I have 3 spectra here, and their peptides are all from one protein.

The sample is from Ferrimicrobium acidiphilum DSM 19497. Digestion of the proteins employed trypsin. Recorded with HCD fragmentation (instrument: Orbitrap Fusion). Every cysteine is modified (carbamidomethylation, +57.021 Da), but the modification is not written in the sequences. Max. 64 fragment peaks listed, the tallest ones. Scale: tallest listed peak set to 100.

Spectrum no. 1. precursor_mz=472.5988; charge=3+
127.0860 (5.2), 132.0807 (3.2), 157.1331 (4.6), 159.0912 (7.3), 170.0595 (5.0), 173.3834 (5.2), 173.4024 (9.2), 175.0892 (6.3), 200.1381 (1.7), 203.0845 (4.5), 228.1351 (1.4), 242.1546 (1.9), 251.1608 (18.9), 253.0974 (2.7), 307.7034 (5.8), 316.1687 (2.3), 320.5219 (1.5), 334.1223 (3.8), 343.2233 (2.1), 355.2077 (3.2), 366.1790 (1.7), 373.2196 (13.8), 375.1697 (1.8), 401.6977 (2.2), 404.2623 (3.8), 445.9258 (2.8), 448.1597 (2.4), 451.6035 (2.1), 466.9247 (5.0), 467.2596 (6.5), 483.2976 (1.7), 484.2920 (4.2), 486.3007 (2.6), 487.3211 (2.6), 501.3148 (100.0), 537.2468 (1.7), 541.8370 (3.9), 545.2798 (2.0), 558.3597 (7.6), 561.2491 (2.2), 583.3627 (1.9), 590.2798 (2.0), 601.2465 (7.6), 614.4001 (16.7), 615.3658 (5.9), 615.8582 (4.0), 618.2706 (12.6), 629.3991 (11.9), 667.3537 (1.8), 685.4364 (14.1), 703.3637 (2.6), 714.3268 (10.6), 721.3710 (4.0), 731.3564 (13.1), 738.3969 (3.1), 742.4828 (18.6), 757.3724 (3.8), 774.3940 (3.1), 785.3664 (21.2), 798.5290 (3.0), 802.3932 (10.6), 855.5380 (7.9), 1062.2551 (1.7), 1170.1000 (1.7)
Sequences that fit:
1. WM(ox)NLGLALPTRK (confidence 99%)
Assigned peaks:
mz,ion
159.0912,Imm-W
200.1381,int NL-CO
228.1351,int NL
242.1546,y(4)-H2O 2+
251.1608,y(4) 2+
307.7034,y(5) 2+
334.1223,b(2)
343.2233,y(6) 2+
355.2077,int PTR
375.1697,int M(ox)NL
404.2623,y(3)
466.9247,p-NH3 3+
467.2596,p-NH3 3+ 13C
484.2920,y(4)-NH3
501.3148,y(4)
541.8370,y(10) 2+
561.2491,b(4)
590.2798,a(5)
601.2465,b(5)-NH3
614.4001,y(5)
618.2706,b(5)
667.3537,b(6)-CH4SO
685.4364,y(6)
703.3637,a(6)
714.3268,b(6)-NH3
731.3564,b(6)
738.3969,b(7)-CH4SO
774.3940,a(7)
785.3664,b(7)-NH3
802.3932,b(7)
855.5380,y(8)
Probable second peptide in the scan: AMLAAALGVK [z=2] - b(2) 203.0845, b(3) 316.1687, y(5) 487.3211, y(6) 558.3597, y(7) 629.3991, y(8) 742.4828

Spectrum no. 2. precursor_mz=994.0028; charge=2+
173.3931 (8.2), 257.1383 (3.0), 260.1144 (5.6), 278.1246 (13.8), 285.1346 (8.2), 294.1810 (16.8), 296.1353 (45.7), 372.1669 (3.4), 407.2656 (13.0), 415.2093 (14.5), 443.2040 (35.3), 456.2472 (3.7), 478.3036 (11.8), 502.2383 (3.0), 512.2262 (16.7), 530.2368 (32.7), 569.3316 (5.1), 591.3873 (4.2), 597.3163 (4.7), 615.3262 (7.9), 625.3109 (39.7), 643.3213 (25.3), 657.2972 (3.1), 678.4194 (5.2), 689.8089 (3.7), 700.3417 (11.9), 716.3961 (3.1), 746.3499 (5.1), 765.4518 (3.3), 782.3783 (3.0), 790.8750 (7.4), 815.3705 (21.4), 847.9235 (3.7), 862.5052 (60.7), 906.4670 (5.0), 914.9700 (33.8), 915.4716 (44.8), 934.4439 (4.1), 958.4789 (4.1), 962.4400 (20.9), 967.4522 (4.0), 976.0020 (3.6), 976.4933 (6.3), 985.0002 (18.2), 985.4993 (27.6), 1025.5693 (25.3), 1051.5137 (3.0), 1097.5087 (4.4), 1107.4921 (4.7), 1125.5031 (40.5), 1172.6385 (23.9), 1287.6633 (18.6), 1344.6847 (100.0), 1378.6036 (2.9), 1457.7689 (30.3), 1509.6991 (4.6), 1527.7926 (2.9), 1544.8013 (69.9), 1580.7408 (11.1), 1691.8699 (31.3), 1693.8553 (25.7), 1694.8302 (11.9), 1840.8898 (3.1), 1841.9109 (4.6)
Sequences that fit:
1. ASHFSIGDFYPSSLALFK (confidence 99%)
Assigned peaks:
mz,ion
257.1383,int HF-CO
278.1246,b(3)-H2O
285.1346,int HF
294.1810,y(2)
296.1353,b(3)
372.1669,int SHF
407.2656,y(3)
415.2093,a(4)
443.2040,b(4)
456.2472,int PSSLA
478.3036,y(4)
502.2383,a(5)
512.2262,b(5)-H2O
530.2368,b(5)
569.3316,int PSSLAL
591.3873,y(5)
615.3262,a(6)
625.3109,b(6)-H2O
643.3213,b(6)
678.4194,y(6)
689.8089,b(13)-H2O 2+
700.3417,b(7)
746.3499,b(14)-H2O 2+
765.4518,y(7)
790.8750,b(15) 2+
815.3705,b(8)
862.5052,y(8)
914.9700,y(16) 2+
915.4716,y(16) 2+ 13C
934.4439,a(9)
958.4789,y(17) 2+
962.4400,b(9)
985.0002,p-H2O 2+
985.4993,p-H2O 2+ 13C
1025.5693,y(9)
1097.5087,a(10)
1107.4921,b(10)-H2O
1125.5031,b(10)
1172.6385,y(10)
1287.6633,y(11)
1344.6847,y(12)
1378.6036,b(13)-H2O
1457.7689,y(13)
1509.6991,b(14)
1544.8013,y(14)
1580.7408,b(15)
1691.8699,y(15)
1840.8898,b(17)

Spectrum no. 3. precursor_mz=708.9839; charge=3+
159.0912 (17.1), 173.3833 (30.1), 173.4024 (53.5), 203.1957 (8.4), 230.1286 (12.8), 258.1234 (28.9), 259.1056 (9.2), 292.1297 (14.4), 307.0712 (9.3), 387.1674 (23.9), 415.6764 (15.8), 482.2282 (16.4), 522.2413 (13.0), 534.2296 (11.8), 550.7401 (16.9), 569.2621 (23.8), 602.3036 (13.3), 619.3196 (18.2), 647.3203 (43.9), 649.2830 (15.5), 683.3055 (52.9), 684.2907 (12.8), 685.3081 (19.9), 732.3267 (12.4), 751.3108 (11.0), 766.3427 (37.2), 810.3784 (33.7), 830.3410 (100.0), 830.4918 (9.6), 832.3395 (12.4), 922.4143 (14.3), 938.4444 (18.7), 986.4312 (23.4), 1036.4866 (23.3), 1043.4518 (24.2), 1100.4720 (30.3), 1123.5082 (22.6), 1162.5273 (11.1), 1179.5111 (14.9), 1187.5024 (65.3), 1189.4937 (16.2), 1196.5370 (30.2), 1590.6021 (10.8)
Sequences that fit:
1. WAEFLYQSGGGVM(ox)NSTM(ox)SK (confidence 99%)
Assigned peaks:
mz,ion
159.0912,Imm-W
230.1286,a(2)
258.1234,b(2)
259.1056,int SGGG
292.1297,int YQ
387.1674,b(3)
415.6764,y(7) 2+
482.2282,y(4)
534.2296,b(4)
550.7401,y(11) 2+
569.2621,y(5)
647.3203,b(5)
649.2830,y(13)-H2O 2+
683.3055,y(6)
766.3427,y(7)-CH4SO
810.3784,b(6)
830.3410,y(7)
938.4444,b(7)
986.4312,y(9)
1043.4518,y(10)
1100.4720,y(11)
1123.5082,y(12)-CH4SO
1179.5111,b(11)-NH3
1187.5024,y(12)
1196.5370,b(11)

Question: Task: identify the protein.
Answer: Multiple sugar-binding protein (msmE, A0A0D8FU92).

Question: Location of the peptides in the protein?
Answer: ASHFSIGDFYPSSLALFK (89-106), WAEFLYQSGGGVMNSTMSK (171-189), WMNLGLALPTRK (304-315).

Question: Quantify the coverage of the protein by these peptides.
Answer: The covered part amounts to 49 of 389 residues (13%).